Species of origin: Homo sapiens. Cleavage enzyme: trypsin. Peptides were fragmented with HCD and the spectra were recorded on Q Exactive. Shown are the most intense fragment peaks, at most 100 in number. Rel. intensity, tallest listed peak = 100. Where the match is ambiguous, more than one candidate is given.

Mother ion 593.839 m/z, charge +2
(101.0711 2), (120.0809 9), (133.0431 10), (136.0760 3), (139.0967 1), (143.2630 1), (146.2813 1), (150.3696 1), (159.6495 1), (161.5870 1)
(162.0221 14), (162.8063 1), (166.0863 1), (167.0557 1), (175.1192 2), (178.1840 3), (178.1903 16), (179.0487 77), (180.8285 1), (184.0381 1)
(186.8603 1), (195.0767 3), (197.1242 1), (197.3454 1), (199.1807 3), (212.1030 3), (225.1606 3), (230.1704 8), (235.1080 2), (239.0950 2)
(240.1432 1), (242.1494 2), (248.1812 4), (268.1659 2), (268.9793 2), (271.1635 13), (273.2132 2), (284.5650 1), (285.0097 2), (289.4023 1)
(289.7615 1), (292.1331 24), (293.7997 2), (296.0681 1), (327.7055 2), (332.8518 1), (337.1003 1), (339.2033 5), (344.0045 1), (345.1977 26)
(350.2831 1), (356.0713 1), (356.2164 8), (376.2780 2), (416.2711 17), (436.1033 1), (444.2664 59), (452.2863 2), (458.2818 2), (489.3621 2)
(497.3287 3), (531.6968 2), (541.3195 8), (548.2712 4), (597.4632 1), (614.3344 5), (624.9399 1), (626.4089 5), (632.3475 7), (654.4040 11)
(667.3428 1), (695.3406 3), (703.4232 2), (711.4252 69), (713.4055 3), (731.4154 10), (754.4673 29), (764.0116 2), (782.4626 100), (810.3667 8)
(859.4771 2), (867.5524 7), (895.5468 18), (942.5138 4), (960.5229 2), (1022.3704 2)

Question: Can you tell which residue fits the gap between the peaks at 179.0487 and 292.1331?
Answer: Spacing 113.0844 -> leucine or isoleucine (L/I), residue mass 113.0841.

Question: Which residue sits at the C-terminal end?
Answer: That is cysteine (C).

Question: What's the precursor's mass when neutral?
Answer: 1185.663 Da [(m/z − 1.00728) × 2].

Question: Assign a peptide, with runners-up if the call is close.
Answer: (+229.16)-DVPIGAIIC(+57.02)
Probability: 0.99

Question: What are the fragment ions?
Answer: 179.0487 (y1 +C(+57.02)); 292.1331 (y2 +I); 345.1977 (b1 +(+229.16)-D); 444.2664 (b2 +V); 541.3195 (b3 +P); 654.4040 (b4 +I); 711.4252 (b5 +G); 782.4626 (b6 +A); 895.5468 (b7 +I); 416.2711 (a2); 626.4089 (a4); 754.4673 (a6); 867.5524 (a7); 242.1494 (int. IGA); 268.1659 (int. PIG); 339.2033 (int. PIGA); 452.2863 (int. PIGAI); 133.0431 (imm C(cam)); 230.1704 (intact tag)

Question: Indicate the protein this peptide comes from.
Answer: Dihydrolipoyllysine-residue acetyltransferase component of pyruvate dehydrogenase complex, mitochondrial (DLAT, P10515), residues 156 to 164.

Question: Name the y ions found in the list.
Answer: y1 and y2.

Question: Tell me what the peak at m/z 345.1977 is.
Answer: m/z: 345.1977 | Ion: b1 | Description: the first residue (D), charge 1+

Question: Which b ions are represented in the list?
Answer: b1, b2, b3, b4, b5, b6 and b7.